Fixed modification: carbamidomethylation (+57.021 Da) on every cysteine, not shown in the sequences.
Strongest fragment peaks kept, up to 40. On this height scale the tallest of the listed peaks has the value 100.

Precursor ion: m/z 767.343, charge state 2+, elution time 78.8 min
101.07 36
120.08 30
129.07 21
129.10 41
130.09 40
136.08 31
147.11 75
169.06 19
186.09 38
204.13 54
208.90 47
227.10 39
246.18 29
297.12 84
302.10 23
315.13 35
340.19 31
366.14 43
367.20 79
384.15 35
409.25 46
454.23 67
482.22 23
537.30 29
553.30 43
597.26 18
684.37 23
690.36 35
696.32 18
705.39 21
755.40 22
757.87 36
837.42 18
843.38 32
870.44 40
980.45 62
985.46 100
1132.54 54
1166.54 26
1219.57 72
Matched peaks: y1 +K at 147.11, y2 +V at 246.18, y3 +Y at 409.25, y4 +Q at 537.30, y5 +F at 684.37, y6 +A at 755.40, y7 +D at 870.44, y8 +D at 985.46, y9 +F at 1132.54, y10 +S at 1219.57, b3 +EGQ at 315.13, y1-H2O at 129.10, y1-NH3 at 130.09, b2-H2O at 169.06, b3-H2O at 297.12, b4-H2O at 384.15, int(GQ) at 186.09, imm Q at 101.07, imm F at 120.08, imm Y at 136.08
Plausible peptides:
1. EGQSFDDAFQYVK, probability 90%
Modified residues: none
Elemental formula: C69H96N16O24
Theoretical neutral mass: 1532.6783 Da
Explained intensity: 55%
Bonds covered: 10 of 12
Measured neutral mass: 1532.671 Da
Stretches of unproven order: E1-Q3

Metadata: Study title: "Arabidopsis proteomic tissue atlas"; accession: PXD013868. This sample is of Arabidopsis thaliana origin. The sample: strain: Columbia-0; genotype: wild type. Digestion was done with trypsin. Spectra were acquired by HCD fragmentation; the instrument was Q Exactive HF.